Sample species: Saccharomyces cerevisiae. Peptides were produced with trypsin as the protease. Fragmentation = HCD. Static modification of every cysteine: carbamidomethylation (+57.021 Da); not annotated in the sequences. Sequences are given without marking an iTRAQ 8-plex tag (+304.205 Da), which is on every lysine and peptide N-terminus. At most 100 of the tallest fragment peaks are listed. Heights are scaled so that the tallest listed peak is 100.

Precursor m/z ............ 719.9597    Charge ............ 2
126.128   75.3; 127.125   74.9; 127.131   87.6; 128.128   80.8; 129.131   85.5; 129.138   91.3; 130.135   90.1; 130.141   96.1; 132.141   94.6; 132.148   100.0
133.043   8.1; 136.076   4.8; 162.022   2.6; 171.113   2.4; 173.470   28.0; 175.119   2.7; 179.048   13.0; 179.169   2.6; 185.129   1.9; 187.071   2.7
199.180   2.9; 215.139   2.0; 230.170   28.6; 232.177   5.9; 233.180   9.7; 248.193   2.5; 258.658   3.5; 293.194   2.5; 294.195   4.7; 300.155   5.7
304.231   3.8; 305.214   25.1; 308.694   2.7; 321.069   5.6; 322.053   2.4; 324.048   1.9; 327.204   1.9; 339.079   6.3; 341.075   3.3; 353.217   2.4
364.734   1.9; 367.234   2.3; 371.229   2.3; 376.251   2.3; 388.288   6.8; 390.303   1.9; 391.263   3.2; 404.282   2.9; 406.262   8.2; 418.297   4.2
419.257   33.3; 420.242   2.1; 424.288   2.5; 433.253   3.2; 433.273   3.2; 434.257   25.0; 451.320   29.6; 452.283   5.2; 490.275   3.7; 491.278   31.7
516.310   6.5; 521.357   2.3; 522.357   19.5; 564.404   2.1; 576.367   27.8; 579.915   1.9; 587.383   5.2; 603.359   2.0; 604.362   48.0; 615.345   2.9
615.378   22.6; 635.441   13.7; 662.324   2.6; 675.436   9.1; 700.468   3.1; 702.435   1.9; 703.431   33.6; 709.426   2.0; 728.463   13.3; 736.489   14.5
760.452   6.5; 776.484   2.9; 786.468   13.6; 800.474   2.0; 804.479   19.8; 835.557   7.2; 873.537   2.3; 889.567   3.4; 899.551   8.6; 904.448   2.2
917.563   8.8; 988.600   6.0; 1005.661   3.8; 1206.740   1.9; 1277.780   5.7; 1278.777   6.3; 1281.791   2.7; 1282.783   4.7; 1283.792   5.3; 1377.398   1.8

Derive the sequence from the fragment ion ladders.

The neutral mass of the precursor (m/z 719.9597, 2+) is 1437.905 Da.

y series, C-terminal end first, starting from the mass of water plus a proton (19.018):
y1 451.320: +432.302 = K(+304.21)
y2 522.357: +71.037 = A
y3 635.441: +113.084 = L/I
y4 736.489: +101.048 = T
y5 835.557: +99.068 = V
y7 1005.661: +170.104 = a mass that would fit A + V, or G + L/I
Between the last y ion and the whole peptide (MH+): 433.25 = E with the terminal +304.21

b series read N-terminus first; origin at a proton (1.007):
b1 434.257: +433.250 = E with the terminal +304.21
b2 491.278: +57.021 = G
b3 604.362: +113.084 = L/I
b4 703.431: +99.069 = V
b5 804.479: +101.048 = T
b6 917.563: +113.084 = L/I
b7 988.600: +71.037 = A
Remainder from the last b ion to MH+ minus water: 432.30 = K(+304.21)

So the match is EGLVTLAK, and its mass works out to 1437.902 Da. Caveat: nothing in these steps tells L from I.

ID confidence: 99%
Peak identities: 305.214 is tag ion | 371.229 is internal GLVT | 406.262 is a1 | 434.257 is b1 | 451.320 is y1 | 491.278 is b2 | 522.357 is y2 | 576.367 is a3 | 604.362 is b3 | 635.441 is y3 | 675.436 is a4 | 703.431 is b4 | 736.489 is y4 | 776.484 is a5 | 786.468 is b5-H2O | 804.479 is b5 | 835.557 is y5 | 889.567 is a6 | 899.551 is b6-H2O | 917.563 is b6 | 988.600 is b7 | 1005.661 is y7